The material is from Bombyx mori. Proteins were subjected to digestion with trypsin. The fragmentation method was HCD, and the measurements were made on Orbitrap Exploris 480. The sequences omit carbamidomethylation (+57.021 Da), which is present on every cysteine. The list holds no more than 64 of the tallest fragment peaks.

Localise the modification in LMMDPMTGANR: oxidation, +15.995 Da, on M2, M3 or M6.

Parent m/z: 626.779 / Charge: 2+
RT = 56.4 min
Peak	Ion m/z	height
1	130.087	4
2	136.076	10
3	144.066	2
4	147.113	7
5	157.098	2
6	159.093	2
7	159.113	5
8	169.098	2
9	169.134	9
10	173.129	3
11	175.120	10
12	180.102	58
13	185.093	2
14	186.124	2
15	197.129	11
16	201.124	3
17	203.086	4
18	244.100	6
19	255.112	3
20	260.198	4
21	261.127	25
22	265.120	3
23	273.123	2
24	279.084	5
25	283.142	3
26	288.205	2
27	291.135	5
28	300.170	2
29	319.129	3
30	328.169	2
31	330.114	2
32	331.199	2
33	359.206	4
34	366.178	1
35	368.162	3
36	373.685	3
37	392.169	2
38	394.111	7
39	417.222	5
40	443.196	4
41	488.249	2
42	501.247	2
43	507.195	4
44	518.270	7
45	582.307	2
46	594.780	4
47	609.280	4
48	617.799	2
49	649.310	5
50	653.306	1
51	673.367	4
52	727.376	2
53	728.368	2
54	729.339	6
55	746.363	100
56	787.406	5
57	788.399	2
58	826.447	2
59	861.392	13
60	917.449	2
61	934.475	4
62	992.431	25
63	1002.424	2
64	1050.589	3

M2 fits b2 at 261.127 and y9 at 992.431; the alternative, M3, fails to. Ion evidence (b2 at 261.127, y7 at 746.363 and y9 at 992.431) fits M2, not M6. It sits on M2: LM[+15.9949]MDPMTGANR.

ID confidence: 0.99
Identified fragments:
ion	m/z
y1	175.120
b2-CH4SO	197.129
b2	261.127
int. M[+15.9949]M	279.084
b3-CH4SO	328.169
y7²⁺	373.685
b3	392.169
int. M[+15.9949]MD	394.111
y4	417.222
b4-CH4SO	443.196
y5-NH3	501.247
b4	507.195
y5	518.270
precursor-CH4SO²⁺	594.780
y6	649.310
y7-NH3	729.339
y7	746.363
y8	861.392
y9	992.431